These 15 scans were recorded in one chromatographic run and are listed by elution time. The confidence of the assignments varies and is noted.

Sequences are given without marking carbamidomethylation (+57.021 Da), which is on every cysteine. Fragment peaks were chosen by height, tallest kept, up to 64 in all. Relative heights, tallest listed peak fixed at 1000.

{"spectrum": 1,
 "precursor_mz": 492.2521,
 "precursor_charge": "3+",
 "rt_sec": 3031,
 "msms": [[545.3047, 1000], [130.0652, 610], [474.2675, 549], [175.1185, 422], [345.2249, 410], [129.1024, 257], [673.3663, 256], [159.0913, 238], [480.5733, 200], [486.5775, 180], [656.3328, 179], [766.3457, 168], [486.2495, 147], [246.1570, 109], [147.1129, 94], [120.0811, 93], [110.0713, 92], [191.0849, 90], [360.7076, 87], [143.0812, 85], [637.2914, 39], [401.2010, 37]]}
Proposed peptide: EKRDWSQAEVAR, very high
Mods: none
Calculated monoisotopic mass: 1473.7324 Da
Explained intensity: 65%
Neutral mass: 1473.734 Da
Ion assignments: 159.0913 = immonium W | 175.1185 = y1 | 246.1570 = y2 | 345.2249 = y3 | 474.2675 = y4 | 486.2495 = parent-18(3+) | 486.5775 = parent-17(3+) | 545.3047 = y5 | 656.3328 = y6-17 | 673.3663 = y6

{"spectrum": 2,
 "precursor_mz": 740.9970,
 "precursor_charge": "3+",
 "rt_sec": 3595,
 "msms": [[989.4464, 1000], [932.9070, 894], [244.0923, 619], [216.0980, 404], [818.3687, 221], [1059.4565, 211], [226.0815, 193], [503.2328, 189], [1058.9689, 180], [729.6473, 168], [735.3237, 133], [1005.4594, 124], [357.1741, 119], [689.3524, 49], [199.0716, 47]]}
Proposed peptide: NELNDERVMDSNDQEKER, high
Mods: none
Calculated monoisotopic mass: 2219.9713 Da
Explained intensity: 87%
Neutral mass: 2219.969 Da
Ion assignments: 216.0980 = a2 | 226.0815 = b2-18 | 244.0923 = b2 | 357.1741 = b3 | 503.2328 = y8(2+) | 689.3524 = y5 | 735.3237 = parent-17(3+) | 818.3687 = y13(2+) | 932.9070 = y15(2+) | 989.4464 = y16(2+) | 1005.4594 = y8

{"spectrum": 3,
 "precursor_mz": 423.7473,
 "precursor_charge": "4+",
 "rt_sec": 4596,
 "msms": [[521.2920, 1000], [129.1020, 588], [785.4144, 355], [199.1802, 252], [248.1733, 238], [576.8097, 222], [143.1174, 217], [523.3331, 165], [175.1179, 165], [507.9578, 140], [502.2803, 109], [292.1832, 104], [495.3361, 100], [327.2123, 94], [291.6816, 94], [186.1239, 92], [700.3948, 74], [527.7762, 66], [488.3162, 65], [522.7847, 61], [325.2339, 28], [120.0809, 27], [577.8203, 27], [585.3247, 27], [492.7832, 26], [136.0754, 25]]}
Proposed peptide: GLRPVQGGARPDLTVR, very high
Mods: none
Calculated monoisotopic mass: 1690.9591 Da
Explained intensity: 53%
Neutral mass: 1690.960 Da
Ion assignments: 143.1174 = a2 | 175.1179 = y1 | 327.2123 = b3 | 488.3162 = y4 | 492.7832 = y9(2+) | 495.3361 = a5 | 507.9578 = y14(3+) | 521.2920 = y10(2+) | 523.3331 = b5 | 576.8097 = y11-17(2+) | 585.3247 = y11(2+) | 700.3948 = y6

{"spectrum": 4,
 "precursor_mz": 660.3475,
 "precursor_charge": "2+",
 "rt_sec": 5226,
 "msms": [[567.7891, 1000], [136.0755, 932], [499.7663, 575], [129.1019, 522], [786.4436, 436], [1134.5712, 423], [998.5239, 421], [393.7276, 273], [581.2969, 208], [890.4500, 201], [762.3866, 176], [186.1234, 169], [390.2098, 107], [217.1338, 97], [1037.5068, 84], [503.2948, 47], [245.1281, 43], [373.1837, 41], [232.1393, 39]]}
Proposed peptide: GKPFQCVIGTGR, very high
Mods: only the fixed ones
Calculated monoisotopic mass: 1318.6816 Da
Explained intensity: 39%
Neutral mass: 1318.680 Da
Ion assignments: 186.1234 = b2 | 232.1393 = y2 | 373.1837 = y4-17 | 390.2098 = y4 | 503.2948 = y5 | 567.7891 = y10(2+) | 762.3866 = y7 | 890.4500 = y8 | 1037.5068 = y9 | 1134.5712 = y10

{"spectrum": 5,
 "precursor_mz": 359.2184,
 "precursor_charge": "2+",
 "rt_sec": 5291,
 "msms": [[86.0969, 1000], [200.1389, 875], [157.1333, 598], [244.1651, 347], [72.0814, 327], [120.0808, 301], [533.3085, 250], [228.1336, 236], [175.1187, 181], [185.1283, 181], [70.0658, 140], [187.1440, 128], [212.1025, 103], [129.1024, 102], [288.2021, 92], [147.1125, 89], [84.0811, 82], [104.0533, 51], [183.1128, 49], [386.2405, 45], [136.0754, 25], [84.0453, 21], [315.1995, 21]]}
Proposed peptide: ALFAAPK, very high
Mods: none
Calculated monoisotopic mass: 716.4221 Da
Explained intensity: 60%
Neutral mass: 716.422 Da
Ion assignments: 70.0658 = immonium P | 84.0811 = immonium K-17 | 86.0969 = immonium L/I | 120.0808 = immonium F | 129.1024 = y1-18 | 147.1125 = y1 | 157.1333 = a2 | 185.1283 = b2 | 244.1651 = y2 | 315.1995 = y3 | 386.2405 = y4 | 533.3085 = y5

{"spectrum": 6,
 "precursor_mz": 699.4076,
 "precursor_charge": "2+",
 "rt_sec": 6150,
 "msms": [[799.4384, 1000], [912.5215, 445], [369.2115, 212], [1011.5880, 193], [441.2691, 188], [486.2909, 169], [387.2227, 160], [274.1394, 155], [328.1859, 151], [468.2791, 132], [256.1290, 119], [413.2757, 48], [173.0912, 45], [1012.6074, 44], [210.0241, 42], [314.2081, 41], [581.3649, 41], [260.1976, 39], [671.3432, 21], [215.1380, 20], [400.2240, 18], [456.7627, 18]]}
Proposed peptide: TATLVLPVGENRK, low or TATLVIPVGENRK, low
Neutral mass: 1396.801 Da
Ion assignments under the best match: 173.0912 = b2 | 215.1380 = internal TL | 256.1290 = b3-18 | 274.1394 = b3 | 314.2081 = internal TLV | 369.2115 = b4-18 | 387.2227 = b4 | 400.2240 = y7(2+) | 456.7627 = y8(2+) | 468.2791 = b5-18 | 486.2909 = b5 | 581.3649 = b6-18 | 799.4384 = y7 | 912.5215 = y8 | 1011.5880 = y9

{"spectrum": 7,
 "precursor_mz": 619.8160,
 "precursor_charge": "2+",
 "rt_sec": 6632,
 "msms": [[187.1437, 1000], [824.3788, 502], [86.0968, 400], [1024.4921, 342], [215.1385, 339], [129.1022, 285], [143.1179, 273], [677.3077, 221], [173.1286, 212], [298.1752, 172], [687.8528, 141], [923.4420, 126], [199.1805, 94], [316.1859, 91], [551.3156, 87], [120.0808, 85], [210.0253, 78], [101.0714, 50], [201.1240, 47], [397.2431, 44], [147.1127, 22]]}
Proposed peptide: TLTVFGENTEK, very high
Mods: none
Calculated monoisotopic mass: 1237.6190 Da
Explained intensity: 84%
Neutral mass: 1237.617 Da
Ion assignments: 86.0968 = immonium L/I | 120.0808 = immonium F | 129.1022 = y1-18 | 147.1127 = y1 | 173.1286 = internal TV-28 | 187.1437 = a2 | 201.1240 = internal TV | 215.1385 = b2 | 298.1752 = b3-18 | 316.1859 = b3 | 397.2431 = b4-18 | 677.3077 = y6 | 824.3788 = y7 | 923.4420 = y8 | 1024.4921 = y9

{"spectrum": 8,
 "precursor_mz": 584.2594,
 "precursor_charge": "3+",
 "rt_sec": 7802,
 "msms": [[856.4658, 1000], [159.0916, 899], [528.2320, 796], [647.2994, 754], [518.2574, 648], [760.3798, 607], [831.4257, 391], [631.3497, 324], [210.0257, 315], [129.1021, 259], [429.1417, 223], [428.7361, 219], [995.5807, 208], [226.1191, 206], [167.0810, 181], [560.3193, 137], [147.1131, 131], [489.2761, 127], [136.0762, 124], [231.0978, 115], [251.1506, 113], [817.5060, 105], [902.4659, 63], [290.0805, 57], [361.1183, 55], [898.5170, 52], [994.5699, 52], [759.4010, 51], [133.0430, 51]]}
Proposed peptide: EMADLCEAALEGNAEK, high
Mods: only the fixed ones
Calculated monoisotopic mass: 1749.7550 Da
Explained intensity: 39%
Neutral mass: 1749.756 Da
Ion assignments: 129.1021 = y1-18 | 133.0430 = immonium C(cam) | 147.1131 = y1 | 361.1183 = internal CEA | 429.1417 = b4-18 | 518.2574 = y5 | 647.2994 = y6 | 760.3798 = y7 | 831.4257 = y8 | 902.4659 = y9
Another precursor seems to contribute: QQVVQQWPQAAGSLGR, 3+, precursor 584.98. Ions: 489.2761 = y5 | 560.3193 = y6 | 631.3497 = y7 | 856.4658 = y9

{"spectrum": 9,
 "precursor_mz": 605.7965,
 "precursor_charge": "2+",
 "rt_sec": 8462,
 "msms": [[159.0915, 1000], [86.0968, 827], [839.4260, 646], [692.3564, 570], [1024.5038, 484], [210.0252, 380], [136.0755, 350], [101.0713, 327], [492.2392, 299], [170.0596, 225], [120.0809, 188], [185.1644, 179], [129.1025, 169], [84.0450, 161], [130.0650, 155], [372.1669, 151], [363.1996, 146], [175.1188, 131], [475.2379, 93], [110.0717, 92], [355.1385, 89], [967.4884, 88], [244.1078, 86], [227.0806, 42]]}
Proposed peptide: WGQFSLETSR, very high
Mods: none
Calculated monoisotopic mass: 1209.5778 Da
Explained intensity: 77%
Neutral mass: 1209.578 Da
Ion assignments: 84.0450 = immonium E-18 | 86.0968 = immonium L/I | 101.0713 = immonium Q | 120.0809 = immonium F | 159.0915 = immonium W | 175.1188 = y1 | 244.1078 = b2 | 355.1385 = b3-17 | 363.1996 = y3 | 372.1669 = b3 | 475.2379 = y8-18(2+) | 492.2392 = y4 | 692.3564 = y6 | 839.4260 = y7 | 967.4884 = y8 | 1024.5038 = y9

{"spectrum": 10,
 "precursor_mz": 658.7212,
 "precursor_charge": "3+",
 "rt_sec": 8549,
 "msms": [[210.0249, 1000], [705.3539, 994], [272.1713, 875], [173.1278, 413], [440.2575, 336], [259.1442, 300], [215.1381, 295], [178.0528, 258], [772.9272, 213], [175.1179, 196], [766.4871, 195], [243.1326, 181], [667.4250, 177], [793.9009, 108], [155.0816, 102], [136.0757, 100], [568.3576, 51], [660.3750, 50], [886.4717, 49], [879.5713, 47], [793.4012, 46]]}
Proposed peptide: LLNRMPCPLLVVKPAPR, high
Mods: only the fixed ones
Calculated monoisotopic mass: 1973.1431 Da
Explained intensity: 31%
Neutral mass: 1973.142 Da
Ion assignments: 175.1179 = y1 | 272.1713 = y2 | 440.2575 = y4 | 568.3576 = y5 | 667.4250 = y6 | 766.4871 = y7 | 879.5713 = y8

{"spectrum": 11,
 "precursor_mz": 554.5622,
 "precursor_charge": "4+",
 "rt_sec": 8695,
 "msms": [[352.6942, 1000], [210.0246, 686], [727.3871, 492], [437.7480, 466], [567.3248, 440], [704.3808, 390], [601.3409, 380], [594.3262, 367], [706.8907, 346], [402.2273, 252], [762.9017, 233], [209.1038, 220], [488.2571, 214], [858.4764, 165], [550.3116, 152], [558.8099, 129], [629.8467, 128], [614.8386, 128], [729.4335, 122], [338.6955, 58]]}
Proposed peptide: RPLAEHVAIEAAVEKLQNAR, very high
Mods: none
Calculated monoisotopic mass: 2214.2233 Da
Explained intensity: 73%
Neutral mass: 2214.220 Da
Ion assignments: 352.6942 = b6(2+) | 402.2273 = b7(2+) | 437.7480 = b8(2+) | 488.2571 = y4 | 550.3116 = y10(2+) | 558.8099 = b10(2+) | 567.3248 = b5 | 594.3262 = b11(2+) | 601.3409 = y5 | 614.8386 = y11(2+) | 629.8467 = b12(2+) | 704.3808 = b6 | 706.8907 = y13(2+) | 729.4335 = y6 | 858.4764 = y7

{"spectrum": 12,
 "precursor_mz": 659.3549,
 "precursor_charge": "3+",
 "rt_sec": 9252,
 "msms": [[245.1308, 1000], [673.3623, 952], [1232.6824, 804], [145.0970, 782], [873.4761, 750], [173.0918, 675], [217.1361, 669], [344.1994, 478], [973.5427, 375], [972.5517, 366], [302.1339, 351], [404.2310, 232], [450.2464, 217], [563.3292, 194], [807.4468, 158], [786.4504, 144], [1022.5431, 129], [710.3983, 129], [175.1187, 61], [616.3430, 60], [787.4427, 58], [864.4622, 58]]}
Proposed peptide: TAELNSKPIGTGPFIFQR, very high
Mods: none
Calculated monoisotopic mass: 1975.0527 Da
Explained intensity: 44%
Neutral mass: 1975.043 Da
Ion assignments: 145.0970 = a2 | 173.0918 = b2 | 175.1187 = y1 | 302.1339 = b3 | 404.2310 = y6(2+) | 450.2464 = y3 | 563.3292 = y4 | 710.3983 = y5 | 807.4468 = y6 | 864.4622 = y7 | 1022.5431 = y9 | 1232.6824 = y11
Another precursor seems to contribute: MLVVSIGGSPSLR, 2+, precursor 658.37. Ions: 245.1308 = b2 | 344.1994 = b3 | 616.3430 = y6 | 673.3623 = y7 | 786.4504 = y8 | 873.4761 = y9 | 972.5517 = y10

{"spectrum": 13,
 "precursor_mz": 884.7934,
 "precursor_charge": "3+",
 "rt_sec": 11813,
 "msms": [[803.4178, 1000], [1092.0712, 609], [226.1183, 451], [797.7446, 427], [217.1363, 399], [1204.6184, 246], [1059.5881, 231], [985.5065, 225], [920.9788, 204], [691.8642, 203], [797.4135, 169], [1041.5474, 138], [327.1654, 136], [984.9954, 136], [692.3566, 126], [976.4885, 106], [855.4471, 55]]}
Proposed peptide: MLPQTLQMIVDGEHPKGDVFAVAR, high
Mods: none
Calculated monoisotopic mass: 2651.3564 Da
Explained intensity: 81%
Neutral mass: 2651.358 Da
Ion assignments: 217.1363 = a2 | 226.1183 = internal PQ | 327.1654 = internal PQT | 691.8642 = y13(2+) | 803.4178 = y22(3+) | 855.4471 = y16(2+) | 920.9788 = y17(2+) | 976.4885 = y18-17(2+) | 984.9954 = y18(2+) | 1041.5474 = y19(2+) | 1059.5881 = y10 | 1092.0712 = y20(2+) | 1204.6184 = y22(2+)

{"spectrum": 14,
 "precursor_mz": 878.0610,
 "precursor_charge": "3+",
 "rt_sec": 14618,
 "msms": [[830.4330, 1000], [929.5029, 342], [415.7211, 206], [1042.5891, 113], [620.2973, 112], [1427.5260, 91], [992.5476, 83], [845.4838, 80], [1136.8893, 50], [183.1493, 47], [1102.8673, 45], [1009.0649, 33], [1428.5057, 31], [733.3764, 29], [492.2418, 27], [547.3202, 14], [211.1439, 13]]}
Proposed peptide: ETSFDELTNCDDYIVPLQMWR, high
Mods: only the fixed ones
Calculated monoisotopic mass: 2631.1621 Da
Explained intensity: 86%
Neutral mass: 2631.161 Da
Ion assignments: 183.1493 = internal PL-28 | 211.1439 = internal PL | 415.7211 = y6(2+) | 492.2418 = y3 | 620.2973 = y4 | 733.3764 = y5 | 830.4330 = y6 | 929.5029 = y7 | 1042.5891 = y8 | 1427.5260 = b12

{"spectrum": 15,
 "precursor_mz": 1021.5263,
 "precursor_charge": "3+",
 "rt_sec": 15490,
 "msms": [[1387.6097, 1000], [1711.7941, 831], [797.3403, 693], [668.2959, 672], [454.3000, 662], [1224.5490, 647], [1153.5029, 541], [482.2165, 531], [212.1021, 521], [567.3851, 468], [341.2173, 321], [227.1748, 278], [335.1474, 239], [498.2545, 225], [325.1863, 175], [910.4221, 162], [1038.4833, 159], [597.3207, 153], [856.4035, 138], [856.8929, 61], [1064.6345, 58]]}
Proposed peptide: IILNLPATVEVSTPNIYADQIEWFCR, very high
Mods: only the fixed ones
Calculated monoisotopic mass: 3061.5583 Da
Explained intensity: 99%
Neutral mass: 3061.557 Da
Ion assignments: 212.1021 = internal PN | 227.1748 = b2 | 325.1863 = internal NLP | 335.1474 = y2 | 341.2173 = internal ILN | 454.3000 = b4 | 482.2165 = y3 | 498.2545 = internal PATVE | 567.3851 = b5 | 597.3207 = internal PATVEV | 668.2959 = y4 | 797.3403 = y5 | 856.4035 = y13(2+) | 910.4221 = y6 | 1038.4833 = y7 | 1064.6345 = b10 | 1153.5029 = y8 | 1224.5490 = y9 | 1387.6097 = y10 | 1711.7941 = y13

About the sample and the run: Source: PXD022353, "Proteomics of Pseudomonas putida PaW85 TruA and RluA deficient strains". Species: Pseudomonas putida KT2440. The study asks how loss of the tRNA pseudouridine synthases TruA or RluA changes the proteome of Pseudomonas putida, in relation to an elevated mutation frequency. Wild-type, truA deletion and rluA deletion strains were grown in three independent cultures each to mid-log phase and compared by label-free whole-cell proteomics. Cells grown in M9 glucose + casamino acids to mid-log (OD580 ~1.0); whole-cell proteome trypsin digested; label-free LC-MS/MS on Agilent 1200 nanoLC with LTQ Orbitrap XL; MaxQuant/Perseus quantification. Sample conditions: strain: PaW85 (KT2440 isogenic); material: whole cells; genotype: truA deletion; medium: M9 glucose + casamino acids; time: mid-log phase. Enzymatic digestion was performed using trypsin. These spectra were measured on LTQ Orbitrap XL.